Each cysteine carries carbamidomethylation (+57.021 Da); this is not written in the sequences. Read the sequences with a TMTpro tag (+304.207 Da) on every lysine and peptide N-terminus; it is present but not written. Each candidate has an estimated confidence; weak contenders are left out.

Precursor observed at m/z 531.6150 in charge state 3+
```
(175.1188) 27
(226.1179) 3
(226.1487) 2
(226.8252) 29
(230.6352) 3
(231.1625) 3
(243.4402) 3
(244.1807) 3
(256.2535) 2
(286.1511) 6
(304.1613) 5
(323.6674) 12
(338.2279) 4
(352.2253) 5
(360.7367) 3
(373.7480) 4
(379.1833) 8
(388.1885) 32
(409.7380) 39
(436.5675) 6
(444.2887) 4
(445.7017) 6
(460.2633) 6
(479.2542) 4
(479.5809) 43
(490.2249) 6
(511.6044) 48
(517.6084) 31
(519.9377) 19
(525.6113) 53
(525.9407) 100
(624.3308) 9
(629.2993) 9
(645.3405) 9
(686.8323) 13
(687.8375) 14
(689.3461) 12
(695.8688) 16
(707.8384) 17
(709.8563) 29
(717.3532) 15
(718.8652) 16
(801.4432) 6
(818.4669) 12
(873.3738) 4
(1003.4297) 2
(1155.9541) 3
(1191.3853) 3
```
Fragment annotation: 175.1188 (y1+), 230.6352 (y3++), 231.1625 (b1++), 286.1511 (y2-H2O+), 304.1613 (y2+), 323.6674 (y5++), 352.2253 (b3++), 379.1833 (y6-H2O++), 388.1885 (y6++), 409.7380 (b4++), 445.7017 (y7++), 460.2633 (y3+), 525.6113 (prec-H2O+++), 525.9407 (prec-NH3+++), 629.2993 (y5-NH3+), 645.3405 (b8++), 709.8563 (b9++), 801.4432 (b4-NH3+), 818.4669 (b4+), 873.3738 (y7-NH3+)
Candidate sequences: {"RIEDEGERER": "near certain, 99%"}
Modified residues: only the fixed ones
Formula: C58[13C]7H110N20[15N]2O24
Calculated monoisotopic mass: 1591.8239 Da
Explained intensity: 53%
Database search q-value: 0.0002
Order not fixed by the main ion series: I2-E3, G6-E7

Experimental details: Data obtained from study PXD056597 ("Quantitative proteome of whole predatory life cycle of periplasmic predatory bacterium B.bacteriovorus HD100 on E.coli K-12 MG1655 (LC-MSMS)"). The material is from Bdellovibrio bacteriovorus HD100. Experimental condition: strain: HD100 and K-12 MG1655; material: cell pellet; genotype: wild type; medium: Ca/HEPES buffer. The protease used was trypsin. The mass spectrometer was Orbitrap Fusion Lumos.